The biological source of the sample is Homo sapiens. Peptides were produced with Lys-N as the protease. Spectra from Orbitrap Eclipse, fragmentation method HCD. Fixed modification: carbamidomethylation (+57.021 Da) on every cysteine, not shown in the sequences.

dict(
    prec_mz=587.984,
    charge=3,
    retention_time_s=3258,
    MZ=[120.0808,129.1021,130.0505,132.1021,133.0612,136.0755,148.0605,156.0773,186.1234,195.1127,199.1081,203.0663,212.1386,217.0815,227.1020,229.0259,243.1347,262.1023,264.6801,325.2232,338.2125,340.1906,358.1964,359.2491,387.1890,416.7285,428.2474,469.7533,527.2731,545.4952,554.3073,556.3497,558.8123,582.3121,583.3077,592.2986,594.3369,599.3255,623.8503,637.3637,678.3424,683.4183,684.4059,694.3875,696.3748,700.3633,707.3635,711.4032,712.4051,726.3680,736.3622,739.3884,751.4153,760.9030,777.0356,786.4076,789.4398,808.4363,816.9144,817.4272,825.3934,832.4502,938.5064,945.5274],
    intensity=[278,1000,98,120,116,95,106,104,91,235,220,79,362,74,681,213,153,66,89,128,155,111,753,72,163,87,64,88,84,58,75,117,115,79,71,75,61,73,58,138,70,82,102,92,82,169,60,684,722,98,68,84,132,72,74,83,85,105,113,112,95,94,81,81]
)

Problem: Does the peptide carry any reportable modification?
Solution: No modifications to list.

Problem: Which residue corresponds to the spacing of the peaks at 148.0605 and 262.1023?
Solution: Gap: 114.0418 | Match: asparagine (N) | Residue mass: 114.0429

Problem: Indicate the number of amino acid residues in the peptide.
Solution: The peptide is 15 residues long.

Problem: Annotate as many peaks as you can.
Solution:
m/z 148.0605: y1 +E
m/z 262.1023: y2 +N
m/z 817.4272: y14(2+)
m/z 129.1021: b2(2+) +KK
m/z 556.3497: b5 +GEI
m/z 832.4502: b7 +FE
m/z 416.7285: b7(2+)
m/z 945.5274: b8 +L
m/z 637.3637: b11(2+) +KAE
m/z 130.0505: y1-18
m/z 582.3121: prec-17(3+)
m/z 428.2474: internal KGEI
m/z 120.0808: immonium F

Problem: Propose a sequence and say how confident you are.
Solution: KKGEIFELKAELNNE (99%)

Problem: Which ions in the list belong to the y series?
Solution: y1, y2 and y14.

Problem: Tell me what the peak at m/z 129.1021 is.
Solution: Peak m/z 129.1021 -> b2(2+): the first 2 residues (KK), charge 2+.